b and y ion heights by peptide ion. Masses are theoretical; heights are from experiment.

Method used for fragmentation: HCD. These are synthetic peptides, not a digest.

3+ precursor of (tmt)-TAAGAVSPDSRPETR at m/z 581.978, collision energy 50
175.119 [46] <y1>
251.635 [9] <y4(2+)>
276.167 [66] <y2>
329.685 [2] <y5(2+)>
331.218 [28] <b1>
373.201 [25] <y6(2+)>
402.255 [34] <b2>
405.209 [6] <y3>
473.292 [33] <b3>
502.262 [49] <y4>
522.757 [1] <y9(2+)>
530.314 [100] <b4>
601.351 [58] <b5>
700.419 [8] <b6>
745.395 [3] <y6>

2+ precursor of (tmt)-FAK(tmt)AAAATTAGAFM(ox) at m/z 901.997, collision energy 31
166.053 [24] <y1>
313.122 [44] <y2>
377.239 [4] <b1>
384.159 [4] <y3>
441.180 [6] <y4>
448.276 [2] <b2>
512.217 [4] <y5>
545.345 [13] <b7(2+)>
595.869 [18] <b8(2+)>
613.265 [2] <y6>
646.392 [26] <b9(2+)>
681.911 [28] <b10(2+)>
710.422 [84] <b11(2+)>
714.313 [1] <y7>
745.940 [100] <b12(2+)>
819.474 [26] <b13(2+)>
876.571 [4] <b4>
947.608 [5] <b5>
1018.645 [6] <b6>
1089.682 [6] <b7>
1190.730 [5] <b8>
1291.777 [4] <b9>
1362.815 [4] <b10>
1419.836 [3] <b11>
1490.873 [3] <b12>

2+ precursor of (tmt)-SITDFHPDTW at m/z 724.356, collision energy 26
205.097 [2] <y1>
306.145 [11] <y2>
317.202 [1] <b1>
421.172 [1] <y3>
430.286 [3] <b2>
465.748 [17] <b6(2+)>
514.274 [3] <b7(2+)>
518.225 [71] <y4>
531.334 [2] <b3>
571.788 [42] <b8(2+)>
622.311 [34] <b9(2+)>
646.361 [47] <b4>
655.283 [4] <y5>
793.429 [37] <b5>
802.352 [16] <y6>
930.488 [100] <b6>

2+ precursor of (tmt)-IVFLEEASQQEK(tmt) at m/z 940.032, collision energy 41
343.254 [100] <b1>
376.276 [37] <y1>
442.323 [68] <b2>
505.318 [17] <y2>
589.391 [41] <b3>
633.377 [12] <y3>
702.475 [15] <b4>
761.435 [5] <y4>
831.518 [14] <b5>
848.468 [9] <y5>
919.505 [7] <y6>
960.560 [11] <b6>
1031.597 [5] <b7>
1048.547 [4] <y7>
1118.630 [2] <b8>
1177.590 [4] <y8>
1290.674 [2] <y9>
1437.742 [2] <y10>
1536.811 [1] <y11>

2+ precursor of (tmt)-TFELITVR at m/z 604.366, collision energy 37
175.119 [64] <y1>
274.187 [7] <y2>
331.218 [15] <b1>
375.235 [7] <y3>
478.286 [10] <b2>
488.319 [6] <y4>
601.403 [33] <y5>
607.329 [76] <b3>
720.413 [100] <b4>
730.446 [10] <y6>
833.497 [48] <b5>
877.514 [32] <y7>
934.545 [31] <b6>

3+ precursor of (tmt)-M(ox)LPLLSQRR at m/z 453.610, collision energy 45
166.114 [1] <y2(2+)>
175.119 [100] <y1>
230.143 [5] <y3(2+)>
273.659 [6] <y4(2+)>
330.201 [5] <y5(2+)>
331.220 [3] <y2>
377.206 [41] <b1>
386.743 [4] <y6(2+)>
435.269 [40] <y7(2+)>
459.279 [4] <y3>
490.290 [31] <b2>
491.811 [8] <y8(2+)>
546.311 [15] <y4>
587.342 [1] <b3>
659.395 [9] <y5>
700.427 [3] <b4>
772.479 [5] <y6>
869.532 [9] <y7>
982.616 [3] <y8>

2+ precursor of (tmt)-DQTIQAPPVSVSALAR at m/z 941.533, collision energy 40
175.119 [59] <y1>
246.156 [9] <y2>
345.197 [98] <b1>
359.240 [7] <y3>
430.277 [12] <y4>
450.269 [1] <y9(2+)>
473.256 [72] <b2>
498.795 [4] <y10(2+)>
517.309 [11] <y5>
574.303 [100] <b3>
616.378 [9] <y6>
687.387 [59] <b4>
703.410 [12] <y7>
705.409 [3] <y14(2+)>
802.478 [2] <y8>
815.446 [94] <b5>
886.483 [69] <b6>
899.531 [16] <y9>
983.536 [2] <b7>
996.584 [86] <y10>
1067.621 [32] <y11>
1179.657 [5] <b9>
1195.679 [22] <y12>
1308.763 [12] <y13>
1365.758 [1] <b11>
1409.811 [9] <y14>
1537.870 [11] <y15>

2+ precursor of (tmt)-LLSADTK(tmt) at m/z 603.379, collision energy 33
343.254 [69] <b1>
376.276 [27] <y1>
456.338 [40] <b2>
477.323 [100] <y2>
543.370 [18] <b3>
592.350 [17] <y3>
614.407 [13] <b4>
663.387 [15] <y4>
729.434 [68] <b5>
750.419 [47] <y5>
830.482 [7] <b6>
863.504 [52] <y6>

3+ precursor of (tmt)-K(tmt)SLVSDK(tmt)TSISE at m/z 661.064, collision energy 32
148.060 [14] <y1>
235.092 [37] <y2>
294.218 [14] <b1(2+)>
337.734 [28] <b2(2+)>
348.177 [5] <y3>
394.276 [95] <b3(2+)>
443.810 [70] <b4(2+)>
487.326 [16] <b5(2+)>
544.839 [100] <b6(2+)>
587.428 [9] <b1>
674.460 [5] <b2>
723.468 [16] <b7(2+)>
773.992 [7] <b8(2+)>
787.544 [9] <b3>
817.508 [28] <b9(2+)>
874.050 [12] <b10(2+)>
886.613 [7] <b4>
893.514 [33] <y6>
917.566 [5] <b11(2+)>
1008.541 [7] <y7>
1088.672 [9] <b6>
1095.573 [28] <y8>
1194.641 [9] <y9>
1307.726 [5] <y10>
1394.758 [5] <y11>

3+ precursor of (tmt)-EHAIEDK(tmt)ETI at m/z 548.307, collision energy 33
132.102 [9] <y1>
233.150 [19] <y2>
248.639 [50] <b2(2+)>
284.158 [91] <b3(2+)>
340.700 [44] <b4(2+)>
359.213 [10] <b1>
405.221 [41] <b5(2+)>
462.735 [35] <b6(2+)>
496.272 [62] <b2>
567.309 [100] <b3>
574.324 [4] <y8(2+)>
641.364 [27] <b7(2+)>
680.393 [14] <b4>
705.885 [40] <b8(2+)>
719.450 [18] <y4>
756.409 [7] <b9(2+)>
809.435 [4] <b5>
834.477 [28] <y5>
924.462 [6] <b6>
963.520 [48] <y6>
1076.604 [8] <y7>
1147.641 [2] <y8>